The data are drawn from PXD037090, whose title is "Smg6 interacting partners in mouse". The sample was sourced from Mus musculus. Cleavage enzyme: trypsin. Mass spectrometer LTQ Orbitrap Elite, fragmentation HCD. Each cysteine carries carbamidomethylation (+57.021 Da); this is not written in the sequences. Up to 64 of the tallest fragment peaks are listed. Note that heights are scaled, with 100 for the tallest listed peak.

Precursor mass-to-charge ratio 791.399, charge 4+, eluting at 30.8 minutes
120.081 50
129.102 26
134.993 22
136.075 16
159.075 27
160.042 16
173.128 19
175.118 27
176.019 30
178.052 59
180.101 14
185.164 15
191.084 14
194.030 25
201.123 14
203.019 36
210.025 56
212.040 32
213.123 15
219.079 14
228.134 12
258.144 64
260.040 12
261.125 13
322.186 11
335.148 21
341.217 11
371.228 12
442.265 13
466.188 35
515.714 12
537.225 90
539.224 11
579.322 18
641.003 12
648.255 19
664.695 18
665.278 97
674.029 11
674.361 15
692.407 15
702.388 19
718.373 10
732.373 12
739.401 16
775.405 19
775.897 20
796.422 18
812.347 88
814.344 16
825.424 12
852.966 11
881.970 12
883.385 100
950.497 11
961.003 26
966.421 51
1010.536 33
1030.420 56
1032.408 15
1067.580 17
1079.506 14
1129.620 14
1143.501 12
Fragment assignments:
- y1 +R, 175.118
- y2 +C, 335.148
- y3 +M, 466.188
- y4 +A, 537.225
- y5 +Q, 665.278
- y6 +F, 812.347
- y7 +A, 883.385
- y8 +M(+15.99), 1030.420
- y8²⁺, 515.714
- y9 +I, 1143.501
- b2 +TG, 159.075
- b3 +V, 258.144
- b4 +L, 371.228
- b5 +A, 442.265
- b6 +H, 579.322
- b7 +L, 692.407
- b9 +EE, 950.497
- b13²⁺, 732.373
- b14²⁺ +K, 796.422
- b15²⁺ +I, 852.966
- b17²⁺ +TD, 961.003
- b17³⁺, 641.003
- b18²⁺ +V, 1010.536
- b18³⁺, 674.029
- y5-NH3, 648.255
- y8-CH4SO, 966.421
- y9-CH4SO, 1079.506
- M(+15.99)A-CO internal, 191.084
- M(+15.99)A internal, 219.079
- IM(+15.99) internal, 261.125
- LAH internal, 322.186
- GVLA internal, 341.217
- Imm-F, 120.081
- b18³⁺ 13C, 674.361
Peptide call: TGVLAHLEEERDLKITDVIM(+15.99)AFQAMCR - 0.99
Chemical formula: C135H224N38O43S3
Theoretical neutral mass: 3161.5672 Da
Bond coverage: 20 of 26
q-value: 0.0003
Organism: Mus musculus
Residues the ladder does not order: T1-G2, E10-L13, T16-D17